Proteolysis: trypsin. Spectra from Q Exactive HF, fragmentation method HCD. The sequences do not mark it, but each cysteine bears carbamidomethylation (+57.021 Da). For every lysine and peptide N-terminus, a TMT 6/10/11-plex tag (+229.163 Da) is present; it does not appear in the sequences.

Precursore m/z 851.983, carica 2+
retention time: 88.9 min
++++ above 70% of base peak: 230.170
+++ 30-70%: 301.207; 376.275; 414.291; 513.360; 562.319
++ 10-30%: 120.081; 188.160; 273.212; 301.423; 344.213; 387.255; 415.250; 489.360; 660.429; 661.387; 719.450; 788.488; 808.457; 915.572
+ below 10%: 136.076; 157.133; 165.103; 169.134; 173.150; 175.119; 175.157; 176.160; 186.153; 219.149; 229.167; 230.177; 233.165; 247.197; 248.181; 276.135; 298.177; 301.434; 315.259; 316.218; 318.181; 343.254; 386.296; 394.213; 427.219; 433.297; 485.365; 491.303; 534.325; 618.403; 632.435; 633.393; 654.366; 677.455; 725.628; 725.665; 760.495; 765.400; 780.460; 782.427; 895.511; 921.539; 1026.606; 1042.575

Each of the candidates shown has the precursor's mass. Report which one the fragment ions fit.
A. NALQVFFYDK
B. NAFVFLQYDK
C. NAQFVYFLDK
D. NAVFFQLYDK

Answer: B
The counts of b and y ions that match are 5 for A, 12 for B, 4 for C and 9 for D.

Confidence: 0.99
Fragment matches:
230.170 cleaved tag
376.275 y1
562.319 b3
415.250 b2
661.387 b4
344.213 b1
808.457 b5
120.081 immonium F
387.255 a2
534.325 a3
654.366 y3
316.218 a1
491.303 y2
136.076 immonium Y
633.393 a4
1042.575 y6
895.511 y5
780.460 a5
782.427 y4
921.539 b6
765.400 y4-NH3
394.213 internal FVF
318.181 internal AFV